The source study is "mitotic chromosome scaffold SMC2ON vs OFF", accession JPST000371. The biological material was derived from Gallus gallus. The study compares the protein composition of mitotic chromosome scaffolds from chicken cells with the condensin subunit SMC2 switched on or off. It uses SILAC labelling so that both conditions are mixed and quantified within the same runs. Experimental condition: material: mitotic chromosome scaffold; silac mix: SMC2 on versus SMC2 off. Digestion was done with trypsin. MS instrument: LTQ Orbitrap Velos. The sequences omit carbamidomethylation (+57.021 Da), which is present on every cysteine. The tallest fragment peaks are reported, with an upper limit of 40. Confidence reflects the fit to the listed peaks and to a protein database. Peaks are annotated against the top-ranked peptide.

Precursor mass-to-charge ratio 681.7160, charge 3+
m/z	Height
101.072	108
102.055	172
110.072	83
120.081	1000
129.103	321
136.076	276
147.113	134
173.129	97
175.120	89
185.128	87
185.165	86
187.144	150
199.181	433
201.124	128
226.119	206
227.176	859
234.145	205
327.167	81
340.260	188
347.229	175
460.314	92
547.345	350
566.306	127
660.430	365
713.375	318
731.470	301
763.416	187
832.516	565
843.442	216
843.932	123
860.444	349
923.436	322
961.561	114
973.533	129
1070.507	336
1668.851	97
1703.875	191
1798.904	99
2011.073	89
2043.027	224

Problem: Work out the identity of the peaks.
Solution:
  147.113 y1
  234.145 y2
  347.229 y3
  460.314 y4
  547.345 y5
  660.430 y6
  731.470 y7
  832.516 y8
  961.561 y9
  1703.875 y17
  227.176 b2
  340.260 b3
  129.103 y1-H2O
  843.442 y17-H2O^2
  843.932 y17-NH3^2
  199.181 a2
  173.129 int LS-CO
  185.128 int AL
  201.124 int LS
  226.119 int PQ
  327.167 int PQT
  101.072 Q immonium
  102.055 E immonium

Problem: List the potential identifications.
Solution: LLLPQTSAGNSETALSIISK (99%)

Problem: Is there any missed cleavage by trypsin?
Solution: The peptide contains none.